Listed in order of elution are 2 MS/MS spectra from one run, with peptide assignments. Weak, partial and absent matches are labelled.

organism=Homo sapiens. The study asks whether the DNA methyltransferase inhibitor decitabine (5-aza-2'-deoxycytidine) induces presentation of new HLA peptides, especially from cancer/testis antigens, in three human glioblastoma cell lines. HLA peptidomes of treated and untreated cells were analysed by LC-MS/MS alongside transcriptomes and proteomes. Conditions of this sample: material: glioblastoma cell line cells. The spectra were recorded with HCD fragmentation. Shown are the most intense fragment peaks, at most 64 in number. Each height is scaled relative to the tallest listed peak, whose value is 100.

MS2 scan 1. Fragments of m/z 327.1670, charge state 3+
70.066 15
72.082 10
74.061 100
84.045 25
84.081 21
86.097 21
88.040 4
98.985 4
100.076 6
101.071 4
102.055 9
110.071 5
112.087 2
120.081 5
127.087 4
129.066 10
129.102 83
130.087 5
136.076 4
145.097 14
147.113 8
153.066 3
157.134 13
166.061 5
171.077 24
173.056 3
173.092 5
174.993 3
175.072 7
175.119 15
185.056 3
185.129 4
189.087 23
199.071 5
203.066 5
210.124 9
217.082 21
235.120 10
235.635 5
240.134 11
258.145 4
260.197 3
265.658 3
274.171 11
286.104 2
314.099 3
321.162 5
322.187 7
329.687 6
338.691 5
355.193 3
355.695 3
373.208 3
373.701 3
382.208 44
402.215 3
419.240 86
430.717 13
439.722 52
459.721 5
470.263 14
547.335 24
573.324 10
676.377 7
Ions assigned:
175.119 → y1 +R
322.187 → y2 +F
419.240 → y3 +P
210.124 → y3++
547.335 → y4 +K
274.171 → y4++
676.377 → y5 +E
338.691 → y5++
382.208 → y6++ +S
439.722 → y7++ +D
217.082 → b2 +TD
402.215 → y3-NH3
265.658 → y4-NH3++
329.687 → y5-H2O++
430.717 → y7-H2O++
199.071 → b2-H2O
286.104 → b3-H2O
74.061 → a1
189.087 → a2
321.162 → parent-H2O+++
175.072 → internal DS-CO
185.056 → internal DS-H2O
203.066 → internal DS
240.134 → internal EK-H2O
258.145 → internal EK
70.066 → P immonium
84.045 → E-H2O immonium
84.081 → K-NH3 immonium
88.040 → D immonium
102.055 → E immonium
112.087 → R-NH3 immonium
120.081 → F immonium
Possible identities:
1. TDSEKPFR, probability 99%

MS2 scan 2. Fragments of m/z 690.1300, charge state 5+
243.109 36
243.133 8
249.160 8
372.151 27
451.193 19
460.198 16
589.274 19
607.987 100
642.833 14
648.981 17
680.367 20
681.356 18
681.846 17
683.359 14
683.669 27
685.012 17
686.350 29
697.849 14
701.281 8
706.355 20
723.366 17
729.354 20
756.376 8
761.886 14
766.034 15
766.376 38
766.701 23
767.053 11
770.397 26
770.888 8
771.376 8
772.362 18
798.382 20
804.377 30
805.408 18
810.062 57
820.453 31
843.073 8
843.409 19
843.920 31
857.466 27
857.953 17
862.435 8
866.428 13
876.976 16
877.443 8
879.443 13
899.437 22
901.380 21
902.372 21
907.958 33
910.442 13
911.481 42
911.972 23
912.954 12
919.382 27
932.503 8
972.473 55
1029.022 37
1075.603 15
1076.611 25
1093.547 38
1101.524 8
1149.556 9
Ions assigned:
243.133 → y6+++
706.355 → y12++
770.397 → y13++ +Q
843.920 → y14++ +F
907.958 → y15++ +Q
972.473 → y16++ +E
1029.022 → y17++ +I
686.350 → y17+++
1093.547 → y18++ +E
729.354 → y18+++
843.409 → y21+++ +VN(deam)Q
910.442 → y23+++ +NS
589.274 → b5
919.382 → b8 +ENS
697.849 → y12-NH3++
761.886 → y13-NH3++
899.437 → y15-NH3++
701.281 → b6-NH3
901.380 → b8-H2O
902.372 → b8-NH3
372.151 → internal NQE
Possible identities:
1. AFQNQENSVN(deam)QEIEQFQQAIEKDKEEHGK, probability 55%
2. AFQNQENSVNQ(deam)EIEQFQQAIEKDKEEHGK, probability 20%
3. AFQNQENSVNQEIEQFQQAIEKDKEEHGK via the M+1 peak, probability 10%